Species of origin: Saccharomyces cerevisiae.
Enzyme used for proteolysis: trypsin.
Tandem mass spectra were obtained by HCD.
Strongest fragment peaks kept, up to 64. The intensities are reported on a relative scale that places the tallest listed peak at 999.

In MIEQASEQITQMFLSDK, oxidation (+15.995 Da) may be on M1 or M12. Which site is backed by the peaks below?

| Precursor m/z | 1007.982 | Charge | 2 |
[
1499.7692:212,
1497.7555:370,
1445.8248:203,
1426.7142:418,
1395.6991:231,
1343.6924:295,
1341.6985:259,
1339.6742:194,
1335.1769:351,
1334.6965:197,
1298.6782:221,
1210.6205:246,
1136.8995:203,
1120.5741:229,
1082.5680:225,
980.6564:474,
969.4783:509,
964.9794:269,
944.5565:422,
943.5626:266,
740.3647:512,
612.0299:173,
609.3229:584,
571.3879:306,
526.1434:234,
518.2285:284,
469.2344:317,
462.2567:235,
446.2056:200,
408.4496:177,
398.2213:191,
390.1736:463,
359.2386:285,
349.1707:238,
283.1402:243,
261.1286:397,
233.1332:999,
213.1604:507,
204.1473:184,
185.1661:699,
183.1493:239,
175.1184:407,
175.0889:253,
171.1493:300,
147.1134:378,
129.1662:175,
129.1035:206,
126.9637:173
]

The location is M1: M[Oxidation]IEQASEQITQMFLSDK. Fits M1, not M12: b(3)+ at 390.1736, y(6)+ at 740.3647 and y(8)+ at 969.4783.

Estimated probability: 99%
Interpreted peaks: y(1)-H2O+ = 129.1035; y(1)+ = 147.1134; a(2)+ = 233.1332; b(2)+ = 261.1286; y(3)+ = 349.1707; b(3)+ = 390.1736; y(4)+ = 462.2567; b(4)+ = 518.2285; y(5)+ = 609.3229; y(6)+ = 740.3647; y(8)+ = 969.4783; y(9)+ = 1082.5680; y(10)+ = 1210.6205; y(11)+ = 1339.6742; y(12)+ = 1426.7142; y(13)+ = 1497.7555